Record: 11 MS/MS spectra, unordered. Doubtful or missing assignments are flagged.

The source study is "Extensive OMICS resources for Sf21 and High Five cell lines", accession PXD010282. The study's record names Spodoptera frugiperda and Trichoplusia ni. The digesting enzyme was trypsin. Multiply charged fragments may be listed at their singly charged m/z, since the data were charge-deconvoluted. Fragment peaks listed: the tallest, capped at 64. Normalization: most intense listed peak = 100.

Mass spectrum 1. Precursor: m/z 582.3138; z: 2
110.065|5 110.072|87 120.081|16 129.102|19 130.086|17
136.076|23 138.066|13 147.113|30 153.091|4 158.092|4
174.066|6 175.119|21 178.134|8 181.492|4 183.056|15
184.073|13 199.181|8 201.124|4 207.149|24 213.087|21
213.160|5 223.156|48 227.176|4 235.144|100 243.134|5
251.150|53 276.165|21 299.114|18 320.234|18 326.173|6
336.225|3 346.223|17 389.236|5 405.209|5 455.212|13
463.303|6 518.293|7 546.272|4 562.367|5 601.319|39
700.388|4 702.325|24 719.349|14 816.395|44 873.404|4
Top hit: no reliable match
Observed mass: 1162.613 Da

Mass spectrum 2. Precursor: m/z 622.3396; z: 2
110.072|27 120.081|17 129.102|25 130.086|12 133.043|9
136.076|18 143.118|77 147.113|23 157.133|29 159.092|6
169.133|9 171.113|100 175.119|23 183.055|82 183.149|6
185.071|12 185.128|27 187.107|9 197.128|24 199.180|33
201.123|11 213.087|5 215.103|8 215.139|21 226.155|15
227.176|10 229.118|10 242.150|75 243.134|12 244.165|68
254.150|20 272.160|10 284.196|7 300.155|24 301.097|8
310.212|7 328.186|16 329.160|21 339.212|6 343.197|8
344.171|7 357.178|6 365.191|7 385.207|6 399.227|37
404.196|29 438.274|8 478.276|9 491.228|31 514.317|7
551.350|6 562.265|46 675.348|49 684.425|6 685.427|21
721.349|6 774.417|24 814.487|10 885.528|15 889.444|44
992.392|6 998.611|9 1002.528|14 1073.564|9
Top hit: GLALEVLGSC[Carbamidomethyl]PK
Match confidence: very high
Alternatives: none in contention
Elemental formula: C54H94N14O17S
Observed mass: 1242.665 Da
Annotated peaks:
110.072|27[?] 120.081|17[?] 129.102|25[y1-H2O] 130.086|12[y1-NH3] 133.043|9[imm. C(cam)]
136.076|18[?] 143.118|77[a2] 147.113|23[y1] 157.133|29[?] 159.092|6[?]
169.133|9[?] 171.113|100[b2] 175.119|23[?] 183.055|82[?] 183.149|6[?]
185.071|12[?] 185.128|27[?] 187.107|9[?] 197.128|24[?] 199.180|33[?]
201.123|11[?] 213.087|5[?] 215.103|8[?] 215.139|21[?] 226.155|15[y2-H2O]
227.176|10[?] 229.118|10[?] 242.150|75[b3] 243.134|12[?] 244.165|68[y2]
254.150|20[?] 272.160|10[?] 284.196|7[?] 300.155|24[?] 301.097|8[?]
310.212|7[?] 328.186|16[?] 329.160|21[?] 339.212|6[?] 343.197|8[?]
344.171|7[?] 357.178|6[?] 365.191|7[?] 385.207|6[?] 399.227|37[?]
404.196|29[y3] 438.274|8[?] 478.276|9[?] 491.228|31[y4] 514.317|7[?]
551.350|6[?] 562.265|46[?] 675.348|49[?] 684.425|6[?] 685.427|21[?]
721.349|6[?] 774.417|24[?] 814.487|10[?] 885.528|15[?] 889.444|44[y8]
992.392|6[?] 998.611|9[?] 1002.528|14[y9] 1073.564|9[y10]

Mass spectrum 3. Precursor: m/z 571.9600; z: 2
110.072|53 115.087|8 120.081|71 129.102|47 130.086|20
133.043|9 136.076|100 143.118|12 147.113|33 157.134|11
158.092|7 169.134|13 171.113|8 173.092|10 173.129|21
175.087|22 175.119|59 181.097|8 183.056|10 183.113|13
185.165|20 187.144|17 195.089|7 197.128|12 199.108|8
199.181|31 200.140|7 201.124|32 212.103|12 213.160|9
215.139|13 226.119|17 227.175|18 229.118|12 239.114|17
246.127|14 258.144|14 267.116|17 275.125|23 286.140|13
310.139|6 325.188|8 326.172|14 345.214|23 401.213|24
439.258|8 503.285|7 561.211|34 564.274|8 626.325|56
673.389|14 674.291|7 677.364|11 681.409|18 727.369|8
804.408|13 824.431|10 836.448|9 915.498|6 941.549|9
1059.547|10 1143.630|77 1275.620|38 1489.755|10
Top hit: no confident match
Observed mass: 1141.905 Da

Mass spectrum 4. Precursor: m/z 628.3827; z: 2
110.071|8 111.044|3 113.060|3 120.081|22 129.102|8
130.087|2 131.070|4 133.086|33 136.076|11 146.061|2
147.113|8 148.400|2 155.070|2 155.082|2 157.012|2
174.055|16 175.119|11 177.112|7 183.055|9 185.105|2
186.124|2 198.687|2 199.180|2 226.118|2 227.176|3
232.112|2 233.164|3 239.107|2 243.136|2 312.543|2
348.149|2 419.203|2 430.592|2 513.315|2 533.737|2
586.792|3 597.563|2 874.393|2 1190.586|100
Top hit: no peptide assigned
Observed mass: 1254.751 Da

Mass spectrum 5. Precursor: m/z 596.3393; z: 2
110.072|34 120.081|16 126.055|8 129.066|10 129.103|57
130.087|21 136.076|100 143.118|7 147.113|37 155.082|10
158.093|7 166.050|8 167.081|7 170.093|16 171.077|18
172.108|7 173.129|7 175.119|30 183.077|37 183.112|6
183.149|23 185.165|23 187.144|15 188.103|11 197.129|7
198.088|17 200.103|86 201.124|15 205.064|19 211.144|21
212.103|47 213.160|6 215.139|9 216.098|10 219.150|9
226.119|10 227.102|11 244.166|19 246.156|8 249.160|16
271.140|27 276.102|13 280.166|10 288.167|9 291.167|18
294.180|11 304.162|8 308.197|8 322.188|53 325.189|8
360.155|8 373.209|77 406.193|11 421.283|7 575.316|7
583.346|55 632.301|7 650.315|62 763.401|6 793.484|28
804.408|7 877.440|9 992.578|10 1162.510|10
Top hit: AQAQPIPLPEK
Match confidence: high
Alternatives: none in contention
Elemental formula: C54H90N14O16
Observed mass: 1190.664 Da
Annotated peaks:
110.072|34[?] 120.081|16[?] 126.055|8[?] 129.066|10[?] 129.103|57[y1-H2O]
130.087|21[y1-NH3] 136.076|100[?] 143.118|7[?] 147.113|37[y1] 155.082|10[?]
158.093|7[?] 166.050|8[?] 167.081|7[?] 170.093|16[?] 171.077|18[?]
172.108|7[a2] 173.129|7[?] 175.119|30[?] 183.077|37[b2-NH3] 183.112|6[?]
183.149|23[?] 185.165|23[?] 187.144|15[?] 188.103|11[?] 197.129|7[?]
198.088|17[?] 200.103|86[b2] 201.124|15[?] 205.064|19[?] 211.144|21[?]
212.103|47[?] 213.160|6[?] 215.139|9[?] 216.098|10[?] 219.150|9[?]
226.119|10[?] 227.102|11[?] 244.166|19[?] 246.156|8[?] 249.160|16[?]
271.140|27[b3] 276.102|13[?] 280.166|10[?] 288.167|9[?] 291.167|18[?]
294.180|11[?] 304.162|8[?] 308.197|8[int. PIP] 322.188|53[?] 325.189|8[?]
360.155|8[?] 373.209|77[y3] 406.193|11[?] 421.283|7[int. PIPL] 575.316|7[?]
583.346|55[y5] 632.301|7[?] 650.315|62[?] 763.401|6[?] 793.484|28[y7]
804.408|7[?] 877.440|9[?] 992.578|10[y9] 1162.510|10[?]

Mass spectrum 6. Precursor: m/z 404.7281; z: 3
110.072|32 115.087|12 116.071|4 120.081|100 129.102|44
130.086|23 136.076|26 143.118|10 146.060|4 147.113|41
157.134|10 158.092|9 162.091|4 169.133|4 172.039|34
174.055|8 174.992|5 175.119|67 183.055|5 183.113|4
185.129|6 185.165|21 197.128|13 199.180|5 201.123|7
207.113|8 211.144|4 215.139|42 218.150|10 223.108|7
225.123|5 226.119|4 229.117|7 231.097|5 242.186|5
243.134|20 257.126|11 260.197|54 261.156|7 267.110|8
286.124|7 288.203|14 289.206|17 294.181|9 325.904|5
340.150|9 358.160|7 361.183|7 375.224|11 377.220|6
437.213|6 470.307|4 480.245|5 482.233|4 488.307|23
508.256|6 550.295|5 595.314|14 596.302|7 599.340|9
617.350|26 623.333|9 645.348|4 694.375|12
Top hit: not identified
Observed mass: 1211.162 Da

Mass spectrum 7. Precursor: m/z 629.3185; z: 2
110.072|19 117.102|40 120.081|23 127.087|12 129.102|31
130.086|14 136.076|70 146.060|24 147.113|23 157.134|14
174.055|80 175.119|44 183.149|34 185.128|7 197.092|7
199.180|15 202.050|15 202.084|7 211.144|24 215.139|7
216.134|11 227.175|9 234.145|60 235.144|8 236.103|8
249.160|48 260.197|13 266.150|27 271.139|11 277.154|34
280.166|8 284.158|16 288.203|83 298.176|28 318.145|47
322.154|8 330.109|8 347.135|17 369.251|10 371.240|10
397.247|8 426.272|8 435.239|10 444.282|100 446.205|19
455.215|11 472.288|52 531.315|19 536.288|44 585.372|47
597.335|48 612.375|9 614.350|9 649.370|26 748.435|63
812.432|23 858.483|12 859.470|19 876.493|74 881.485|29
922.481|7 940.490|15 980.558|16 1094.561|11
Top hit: unassigned
Observed mass: 1256.622 Da

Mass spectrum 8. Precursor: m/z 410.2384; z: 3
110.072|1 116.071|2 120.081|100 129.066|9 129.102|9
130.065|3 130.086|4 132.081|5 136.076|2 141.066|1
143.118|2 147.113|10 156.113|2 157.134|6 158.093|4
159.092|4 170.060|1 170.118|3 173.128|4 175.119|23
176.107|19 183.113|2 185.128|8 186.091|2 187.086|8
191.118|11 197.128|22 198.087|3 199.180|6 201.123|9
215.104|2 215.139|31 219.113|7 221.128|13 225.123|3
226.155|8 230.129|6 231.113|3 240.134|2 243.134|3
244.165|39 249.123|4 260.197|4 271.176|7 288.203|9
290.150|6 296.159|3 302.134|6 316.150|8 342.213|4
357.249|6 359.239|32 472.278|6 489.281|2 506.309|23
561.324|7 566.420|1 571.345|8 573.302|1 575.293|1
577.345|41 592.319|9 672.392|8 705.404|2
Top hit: none found
Observed mass: 1227.693 Da

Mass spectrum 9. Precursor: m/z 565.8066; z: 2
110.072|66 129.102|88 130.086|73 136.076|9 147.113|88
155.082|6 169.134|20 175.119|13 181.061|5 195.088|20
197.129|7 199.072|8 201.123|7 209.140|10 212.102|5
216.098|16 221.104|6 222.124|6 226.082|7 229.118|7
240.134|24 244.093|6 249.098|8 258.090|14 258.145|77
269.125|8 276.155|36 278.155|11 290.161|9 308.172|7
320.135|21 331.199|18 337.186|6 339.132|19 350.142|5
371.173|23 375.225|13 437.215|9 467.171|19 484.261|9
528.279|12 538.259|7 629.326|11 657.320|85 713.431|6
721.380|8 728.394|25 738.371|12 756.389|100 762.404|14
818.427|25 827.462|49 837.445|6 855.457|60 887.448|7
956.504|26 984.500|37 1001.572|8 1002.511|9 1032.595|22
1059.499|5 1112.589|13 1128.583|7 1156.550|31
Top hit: ERLEEVVEK
Match confidence: low
Alternatives: ERIEEVVEK, low
The sequence fits with Ile and with Leu.
Observed mass: 1129.599 Da
Annotated peaks for the leading candidate:
110.072|66[?] 129.102|88[y1-H2O] 130.086|73[y1-NH3] 136.076|9[?] 147.113|88[y1]
155.082|6[?] 169.134|20[?] 175.119|13[?] 181.061|5[?] 195.088|20[?]
197.129|7[?] 199.072|8[?] 201.123|7[int. EV-CO] 209.140|10[?] 212.102|5[?]
216.098|16[?] 221.104|6[?] 222.124|6[?] 226.082|7[?] 229.118|7[int. EV]
240.134|24[?] 244.093|6[?] 249.098|8[?] 258.090|14[?] 258.145|77[y2-H2O]
269.125|8[b2-NH3] 276.155|36[y2] 278.155|11[?] 290.161|9[?] 308.172|7[?]
320.135|21[?] 331.199|18[?] 337.186|6[?] 339.132|19[?] 350.142|5[?]
371.173|23[?] 375.225|13[y3] 437.215|9[?] 467.171|19[?] 484.261|9[?]
528.279|12[b4] 538.259|7[?] 629.326|11[a5] 657.320|85[b5] 713.431|6[?]
721.380|8[?] 728.394|25[a6] 738.371|12[b6-H2O] 756.389|100[b6] 762.404|14[?]
818.427|25[?] 827.462|49[a7] 837.445|6[b7-H2O] 855.457|60[b7] 887.448|7[?]
956.504|26[a8] 984.500|37[b8] 1001.572|8[y8] 1002.511|9[?] 1032.595|22[?]
1059.499|5[?] 1112.589|13[?] 1128.583|7[?] 1156.550|31[?]

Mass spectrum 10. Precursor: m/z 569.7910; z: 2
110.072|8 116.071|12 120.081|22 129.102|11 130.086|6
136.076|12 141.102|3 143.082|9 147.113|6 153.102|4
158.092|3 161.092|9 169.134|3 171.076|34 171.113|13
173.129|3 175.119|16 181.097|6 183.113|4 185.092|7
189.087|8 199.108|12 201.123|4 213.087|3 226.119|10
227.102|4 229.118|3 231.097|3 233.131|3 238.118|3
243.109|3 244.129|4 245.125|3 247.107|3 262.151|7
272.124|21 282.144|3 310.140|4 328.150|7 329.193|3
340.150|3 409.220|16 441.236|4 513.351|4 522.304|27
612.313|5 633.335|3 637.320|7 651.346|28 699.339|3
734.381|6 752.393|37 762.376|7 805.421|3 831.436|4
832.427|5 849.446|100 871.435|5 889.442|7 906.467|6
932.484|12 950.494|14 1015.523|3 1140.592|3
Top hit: STTPTELFSR
Match confidence: very high
Alternatives: none in contention
Elemental formula: C49H79N13O18
Observed mass: 1137.567 Da
Annotated peaks:
110.072|8[?] 116.071|12[?] 120.081|22[imm. F] 129.102|11[?] 130.086|6[?]
136.076|12[?] 141.102|3[?] 143.082|9[?] 147.113|6[?] 153.102|4[?]
158.092|3[y1-NH3] 161.092|9[a2] 169.134|3[?] 171.076|34[b2-H2O] 171.113|13[int. TP-CO]
173.129|3[?] 175.119|16[y1] 181.097|6[int. TP-H2O] 183.113|4[?] 185.092|7[?]
189.087|8[b2] 199.108|12[int. TP] 201.123|4[?] 213.087|3[int. TE-H2O] 226.119|10[?]
227.102|4[?] 229.118|3[?] 231.097|3[int. TE] 233.131|3[?] 238.118|3[?]
243.109|3[?] 244.129|4[?] 245.125|3[y2-NH3] 247.107|3[?] 262.151|7[y2]
272.124|21[b3-H2O] 282.144|3[?] 310.140|4[int. PTE-H2O] 328.150|7[int. PTE] 329.193|3[?]
340.150|3[?] 409.220|16[y3] 441.236|4[int. PTEL] 513.351|4[?] 522.304|27[y4]
612.313|5[?] 633.335|3[y5-H2O] 637.320|7[?] 651.346|28[y5] 699.339|3[?]
734.381|6[y6-H2O] 752.393|37[y6] 762.376|7[?] 805.421|3[?] 831.436|4[y7-H2O]
832.427|5[y7-NH3] 849.446|100[y7] 871.435|5[?] 889.442|7[?] 906.467|6[?]
932.484|12[y8-H2O] 950.494|14[y8] 1015.523|3[?] 1140.592|3[?]

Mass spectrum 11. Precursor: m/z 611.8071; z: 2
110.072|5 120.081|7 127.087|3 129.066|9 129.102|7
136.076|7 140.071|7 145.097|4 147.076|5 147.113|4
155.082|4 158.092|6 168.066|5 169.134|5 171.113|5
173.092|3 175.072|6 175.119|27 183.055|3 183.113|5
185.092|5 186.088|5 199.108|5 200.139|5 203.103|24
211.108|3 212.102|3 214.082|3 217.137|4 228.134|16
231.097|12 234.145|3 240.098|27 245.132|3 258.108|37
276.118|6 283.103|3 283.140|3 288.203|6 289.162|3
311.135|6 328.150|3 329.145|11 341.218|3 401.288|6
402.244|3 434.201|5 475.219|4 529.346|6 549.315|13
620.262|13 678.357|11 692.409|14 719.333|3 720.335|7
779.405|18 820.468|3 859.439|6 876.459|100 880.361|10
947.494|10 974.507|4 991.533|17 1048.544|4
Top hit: not identified
Observed mass: 1221.600 Da